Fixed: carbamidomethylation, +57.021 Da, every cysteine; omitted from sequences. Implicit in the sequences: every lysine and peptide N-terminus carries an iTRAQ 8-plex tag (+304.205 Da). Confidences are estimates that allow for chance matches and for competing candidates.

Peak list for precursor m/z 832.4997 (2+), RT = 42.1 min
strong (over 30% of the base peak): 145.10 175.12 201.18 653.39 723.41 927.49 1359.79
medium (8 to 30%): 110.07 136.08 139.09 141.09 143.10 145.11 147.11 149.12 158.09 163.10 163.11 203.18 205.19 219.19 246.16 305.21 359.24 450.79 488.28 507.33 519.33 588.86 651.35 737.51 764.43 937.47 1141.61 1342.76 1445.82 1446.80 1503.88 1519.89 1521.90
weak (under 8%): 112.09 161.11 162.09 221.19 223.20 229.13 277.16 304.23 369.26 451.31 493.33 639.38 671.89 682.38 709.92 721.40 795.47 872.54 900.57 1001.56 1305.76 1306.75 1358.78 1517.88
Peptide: KYLYEIAR
Estimated probability: 99%
Mods: only the fixed ones | Formula: C64[13C]14H126N18[15N]2O19 | Error: -4.2 ppm | Cleavages seen: 7 of 7 | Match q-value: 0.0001 | Measured neutral mass: 1662.985 Da | Order taken from the database: none
Peak identities:
m/z 175.12: y1
m/z 246.16: y2
m/z 359.24: y3
m/z 488.28: y4
m/z 651.35: y5
m/z 764.43: y6
m/z 927.49: y7
m/z 737.51: b1
m/z 900.57: b2
m/z 588.86: b4++
m/z 1305.76: b5
m/z 653.39: b5++
m/z 709.92: b6++
m/z 158.09: y1-NH3
m/z 229.13: y2-NH3
m/z 112.09: imm R-NH3
m/z 136.08: imm Y

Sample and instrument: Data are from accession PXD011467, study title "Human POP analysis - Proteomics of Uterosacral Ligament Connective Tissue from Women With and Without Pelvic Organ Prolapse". Source species: Homo sapiens. The sample: material: uterosacral ligament connective tissue. The sample was digested using trypsin. Acquisition instrument: Q Exactive.